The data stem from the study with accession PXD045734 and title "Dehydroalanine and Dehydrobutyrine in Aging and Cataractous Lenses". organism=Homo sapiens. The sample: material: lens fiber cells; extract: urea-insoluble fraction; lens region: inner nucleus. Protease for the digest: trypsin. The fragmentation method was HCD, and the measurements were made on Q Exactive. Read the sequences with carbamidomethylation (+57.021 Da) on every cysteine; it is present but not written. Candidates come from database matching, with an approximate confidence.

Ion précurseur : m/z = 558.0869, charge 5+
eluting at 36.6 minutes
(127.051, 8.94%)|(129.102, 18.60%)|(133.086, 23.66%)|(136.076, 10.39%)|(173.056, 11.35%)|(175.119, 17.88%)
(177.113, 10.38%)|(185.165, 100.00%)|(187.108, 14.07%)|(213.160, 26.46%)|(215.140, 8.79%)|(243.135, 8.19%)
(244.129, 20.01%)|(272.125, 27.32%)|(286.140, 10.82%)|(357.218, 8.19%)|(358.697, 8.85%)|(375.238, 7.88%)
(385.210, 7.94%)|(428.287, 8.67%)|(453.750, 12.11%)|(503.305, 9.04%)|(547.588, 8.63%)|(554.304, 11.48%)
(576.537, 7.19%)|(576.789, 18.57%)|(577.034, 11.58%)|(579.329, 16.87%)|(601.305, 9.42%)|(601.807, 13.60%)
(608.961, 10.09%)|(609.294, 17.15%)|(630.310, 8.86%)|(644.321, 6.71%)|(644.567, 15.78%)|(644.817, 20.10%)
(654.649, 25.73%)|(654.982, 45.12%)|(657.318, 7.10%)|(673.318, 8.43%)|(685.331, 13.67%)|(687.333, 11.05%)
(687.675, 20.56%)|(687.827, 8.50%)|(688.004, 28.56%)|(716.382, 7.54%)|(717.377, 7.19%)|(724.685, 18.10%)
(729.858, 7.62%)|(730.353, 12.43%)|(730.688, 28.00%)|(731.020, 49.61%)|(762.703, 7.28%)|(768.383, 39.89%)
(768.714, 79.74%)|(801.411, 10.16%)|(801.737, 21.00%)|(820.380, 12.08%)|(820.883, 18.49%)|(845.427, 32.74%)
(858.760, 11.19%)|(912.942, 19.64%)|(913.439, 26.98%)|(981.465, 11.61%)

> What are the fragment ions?
175.119 = y1, 185.165 = a2, 213.160 = b2, 272.125 = int. GDV, 286.140 = int. LGD, 358.697 = y6++, 375.238 = y3, 385.210 = b4, 579.329 = y5, 608.961 = y15+++, 609.294 = y15+++ iso1, 654.649 = y16+++, 654.982 = y16+++ iso1, 687.333 = y11++, 687.675 = y17+++, 688.004 = y17+++ iso1, 716.382 = y6, 730.688 = y18+++, 731.020 = y18+++ iso1, 768.383 = y19+++, 768.714 = y19+++ iso1, 801.411 = y20+++, 820.380 = y13++, 820.883 = y13++ iso1, 845.427 = y7, 858.760 = y22+++, 912.942 = y15++, 913.439 = y15++ iso1, 981.465 = y16++

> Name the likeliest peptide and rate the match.
VLGDVIEVHGKHEERQDEHGFISR (prob. 0.99)

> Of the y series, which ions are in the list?
y1, y3, y5, y6, y7, y11, y13, y15, y16, y17, y18, y19, y20 and y22.